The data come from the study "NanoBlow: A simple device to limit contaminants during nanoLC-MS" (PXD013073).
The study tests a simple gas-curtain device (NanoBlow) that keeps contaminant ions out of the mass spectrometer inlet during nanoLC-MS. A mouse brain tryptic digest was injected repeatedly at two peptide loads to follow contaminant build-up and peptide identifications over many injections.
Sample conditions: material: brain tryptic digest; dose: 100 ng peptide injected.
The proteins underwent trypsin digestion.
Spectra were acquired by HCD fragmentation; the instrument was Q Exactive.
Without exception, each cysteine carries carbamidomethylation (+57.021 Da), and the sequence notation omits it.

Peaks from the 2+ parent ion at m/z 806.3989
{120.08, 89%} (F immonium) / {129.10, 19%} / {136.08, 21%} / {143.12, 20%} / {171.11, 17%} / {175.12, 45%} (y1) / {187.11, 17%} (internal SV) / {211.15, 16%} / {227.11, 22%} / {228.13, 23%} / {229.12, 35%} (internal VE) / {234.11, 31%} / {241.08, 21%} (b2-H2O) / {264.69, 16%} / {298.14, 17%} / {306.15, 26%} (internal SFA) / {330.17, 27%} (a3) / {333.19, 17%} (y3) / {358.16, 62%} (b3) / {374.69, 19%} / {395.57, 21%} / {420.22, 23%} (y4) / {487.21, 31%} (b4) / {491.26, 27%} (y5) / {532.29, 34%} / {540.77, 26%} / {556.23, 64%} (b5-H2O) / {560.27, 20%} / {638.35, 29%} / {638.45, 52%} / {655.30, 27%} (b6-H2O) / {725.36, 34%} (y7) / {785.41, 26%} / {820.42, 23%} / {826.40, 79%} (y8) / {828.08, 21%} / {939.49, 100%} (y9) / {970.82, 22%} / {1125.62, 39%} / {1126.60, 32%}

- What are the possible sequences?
  [Acetyl]-TDVESVITSFASSAR (high)

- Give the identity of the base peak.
  The ion observed at m/z 939.49 is y9. It represents the last 9 residues (ITSFASSAR), charge 1+.

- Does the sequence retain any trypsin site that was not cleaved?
  None present.

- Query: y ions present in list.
  y1, y3, y4, y5, y7, y8 and y9.